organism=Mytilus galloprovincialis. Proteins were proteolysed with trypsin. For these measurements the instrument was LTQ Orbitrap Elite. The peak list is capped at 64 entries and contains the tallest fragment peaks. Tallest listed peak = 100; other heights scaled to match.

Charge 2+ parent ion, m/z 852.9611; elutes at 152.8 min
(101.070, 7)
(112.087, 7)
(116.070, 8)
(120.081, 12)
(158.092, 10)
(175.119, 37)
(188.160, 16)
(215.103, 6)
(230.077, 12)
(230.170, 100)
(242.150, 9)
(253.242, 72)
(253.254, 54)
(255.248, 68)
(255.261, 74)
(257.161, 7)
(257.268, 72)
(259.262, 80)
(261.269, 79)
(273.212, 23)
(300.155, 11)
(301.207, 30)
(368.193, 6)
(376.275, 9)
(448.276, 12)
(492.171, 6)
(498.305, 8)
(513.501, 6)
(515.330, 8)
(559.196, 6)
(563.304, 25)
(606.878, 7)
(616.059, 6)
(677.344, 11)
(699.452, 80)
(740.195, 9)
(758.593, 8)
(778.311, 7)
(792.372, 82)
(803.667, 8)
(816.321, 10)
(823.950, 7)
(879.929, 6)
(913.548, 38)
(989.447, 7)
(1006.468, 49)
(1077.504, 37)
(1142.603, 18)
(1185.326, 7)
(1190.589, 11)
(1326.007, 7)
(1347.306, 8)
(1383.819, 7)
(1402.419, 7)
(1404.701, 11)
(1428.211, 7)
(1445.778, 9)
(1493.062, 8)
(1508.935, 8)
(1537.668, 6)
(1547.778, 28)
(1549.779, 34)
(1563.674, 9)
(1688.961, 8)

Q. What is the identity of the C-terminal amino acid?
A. Residue: arginine (R).

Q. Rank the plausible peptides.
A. (tmt)-AFDNDVDAILQVR (0.99)

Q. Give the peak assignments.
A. 230.170: cleaved tag; 792.372: b5; 699.452: y6; 1006.468: b7; 913.548: y8; 1077.504: b8; 175.119: y1; 301.207: b1; 563.304: b3; 273.212: a1; 448.276: b2; 120.081: Imm-F; 677.344: b4; 1190.589: b9; 1404.701: y12; 300.155: int. DAI; 158.092: y1-NH3; 498.305: y4-NH3; 515.330: y4; 257.161: y2-NH3; 101.070: Imm-Q; 112.087: Imm-R-NH3; 989.447: b7-NH3; 492.171: int. FDND

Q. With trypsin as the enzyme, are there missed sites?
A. It has none.